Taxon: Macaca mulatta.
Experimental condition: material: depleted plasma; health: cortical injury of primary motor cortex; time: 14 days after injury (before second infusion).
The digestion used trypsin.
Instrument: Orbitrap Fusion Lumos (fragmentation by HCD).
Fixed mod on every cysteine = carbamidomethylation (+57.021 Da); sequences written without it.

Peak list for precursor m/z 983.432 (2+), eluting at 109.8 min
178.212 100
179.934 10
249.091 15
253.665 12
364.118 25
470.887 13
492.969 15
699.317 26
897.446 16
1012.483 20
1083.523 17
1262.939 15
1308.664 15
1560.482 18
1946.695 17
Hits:
1. TM[+15.9949]DYQDLADVVCYTQK (prob. 90%)
Theoretical neutral mass: 1964.8496 Da
Intensity explained: 36%
Residues whose order the peaks leave open: T1-M2, Y4-L7, C12-K16
Interpreted peaks:
- 249.091: b2
- 364.118: b3
- 699.317: y5
- 897.446: y7
- 1012.483: y8
- 1083.523: y9